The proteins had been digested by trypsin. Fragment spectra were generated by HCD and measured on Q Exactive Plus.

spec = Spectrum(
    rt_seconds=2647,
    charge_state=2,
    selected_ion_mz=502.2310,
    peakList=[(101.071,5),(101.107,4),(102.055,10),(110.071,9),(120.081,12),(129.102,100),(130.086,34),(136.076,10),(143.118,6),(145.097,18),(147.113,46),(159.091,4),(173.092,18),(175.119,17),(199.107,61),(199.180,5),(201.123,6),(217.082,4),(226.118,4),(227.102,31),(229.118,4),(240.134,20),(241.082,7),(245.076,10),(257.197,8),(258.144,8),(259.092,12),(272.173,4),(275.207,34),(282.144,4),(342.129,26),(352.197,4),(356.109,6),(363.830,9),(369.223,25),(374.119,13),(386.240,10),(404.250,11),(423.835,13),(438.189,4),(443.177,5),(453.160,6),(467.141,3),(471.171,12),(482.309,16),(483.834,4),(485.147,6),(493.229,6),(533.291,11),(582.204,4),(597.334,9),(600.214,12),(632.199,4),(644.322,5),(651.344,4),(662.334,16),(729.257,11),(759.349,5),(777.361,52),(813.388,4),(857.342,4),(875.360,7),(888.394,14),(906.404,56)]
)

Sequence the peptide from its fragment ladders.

The precursor ion at m/z 502.2310 carries charge 2+, so its neutral mass is 1002.447 Da.

Beginning at water plus a proton (19.018), read the y ions from the C-terminus:
y1 147.113: +128.095 = K
y2 275.207: +128.094 = K
y3 404.250: +129.043 = E
y4 533.291: +129.041 = E
y5 662.334: +129.043 = E
y6 777.361: +115.027 = D
y7 906.404: +129.043 = E
Delta (MH+ - last y): 97.05 = P

b fragments, read from the N-terminus, starting with one proton (1.007):
b2 227.102: +226.095 = a gap that may be E + P (this step gives no order)
b3 342.129: +115.027 = D
b4 471.171: +129.042 = E
b5 600.214: +129.043 = E
b6 729.257: +129.043 = E
Difference between MH+ less water and the last b ion: 256.19 = possibly K + K

Peptide matched to the spectrum: PEDEEEKK, computed mass 1002.451 Da.

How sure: 0.99
Annotation: 147.113 = y1; 275.207 = y2; 404.250 = y3; 533.291 = y4; 662.334 = y5; 777.361 = y6; 906.404 = y7; 227.102 = b2; 342.129 = b3; 471.171 = b4; 600.214 = b5; 729.257 = b6; 129.102 = y1-H2O; 130.086 = y1-NH3; 257.197 = y2-H2O; 386.240 = y3-H2O; 258.144 = y4-H2O^2; 644.322 = y5-H2O; 759.349 = y6-H2O; 888.394 = y7-H2O; 453.160 = b4-H2O; 582.204 = b5-H2O; 199.107 = a2; 443.177 = a4; 493.229 = parent-H2O^2; 217.082 = int ED-CO; 241.082 = int EE-H2O; 245.076 = int ED; 259.092 = int EE; 356.109 = int EDE-H2O; 374.119 = int EDE; 101.107 = immonium K; 102.055 = immonium E